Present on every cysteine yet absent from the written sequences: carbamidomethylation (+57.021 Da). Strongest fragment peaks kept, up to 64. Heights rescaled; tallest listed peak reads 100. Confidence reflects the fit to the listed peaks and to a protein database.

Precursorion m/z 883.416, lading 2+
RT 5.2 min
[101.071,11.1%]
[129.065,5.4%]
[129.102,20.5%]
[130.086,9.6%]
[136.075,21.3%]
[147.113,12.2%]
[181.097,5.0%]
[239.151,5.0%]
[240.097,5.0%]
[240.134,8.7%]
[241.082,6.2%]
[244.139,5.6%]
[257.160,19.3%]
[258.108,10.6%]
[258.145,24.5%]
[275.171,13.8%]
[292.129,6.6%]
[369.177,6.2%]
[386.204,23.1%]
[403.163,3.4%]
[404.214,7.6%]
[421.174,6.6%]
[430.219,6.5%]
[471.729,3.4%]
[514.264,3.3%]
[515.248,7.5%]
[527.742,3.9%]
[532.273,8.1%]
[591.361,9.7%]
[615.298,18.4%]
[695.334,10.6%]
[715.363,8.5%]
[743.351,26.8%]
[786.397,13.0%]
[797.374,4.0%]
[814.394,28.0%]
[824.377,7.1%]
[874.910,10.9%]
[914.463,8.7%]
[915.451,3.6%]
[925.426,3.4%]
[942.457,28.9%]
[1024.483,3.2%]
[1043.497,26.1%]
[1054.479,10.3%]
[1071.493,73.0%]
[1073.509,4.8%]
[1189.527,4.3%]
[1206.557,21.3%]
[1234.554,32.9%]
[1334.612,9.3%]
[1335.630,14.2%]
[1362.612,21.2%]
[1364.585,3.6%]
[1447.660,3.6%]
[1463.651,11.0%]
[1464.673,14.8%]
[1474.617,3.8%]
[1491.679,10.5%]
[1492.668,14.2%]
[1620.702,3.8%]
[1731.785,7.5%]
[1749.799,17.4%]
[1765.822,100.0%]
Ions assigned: Q immonium = 101.071, y1-H2O = 129.102, y1-NH3 = 130.086, Y immonium = 136.075, y1 = 147.113, internal QE-H2O = 240.097, b2 = 244.139, y2-H2O = 257.160, internal QE = 258.108, y2-NH3 = 258.145, y2 = 275.171, internal YQ = 292.129, y3-H2O = 386.204, internal QEY-H2O = 403.163, y3 = 404.214, internal QEY = 421.174, b3 = 430.219, b8++ = 471.729, y4-H2O = 514.264, y4-NH3 = 515.248, b9-NH3++ = 527.742, y4 = 532.273, b5 = 615.298, y5 = 695.334, a6 = 715.363, b6 = 743.351, a7 = 786.397, b7-NH3 = 797.374, b7 = 814.394, y6 = 824.377, prec-NH3++ = 874.910, a8 = 914.463, b8-NH3 = 925.426, b8 = 942.457, a9 = 1043.497, b9 = 1071.493, a10 = 1206.557, b10 = 1234.554, a11 = 1334.612, b11 = 1362.612, b12-NH3 = 1474.617, prec = 1765.822
Best candidate: RSWGQQAQEYQEQK
Certainty: 99%
Mods: none
Formula: C75H112N24O26
Monoisotopic mass: 1764.8180 Da
Matched intensity: 80%
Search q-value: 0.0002

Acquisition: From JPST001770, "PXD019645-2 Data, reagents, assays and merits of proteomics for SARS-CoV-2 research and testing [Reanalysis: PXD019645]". Proteolytic enzyme: trypsin. Acquisition instrument: Orbitrap Fusion Lumos.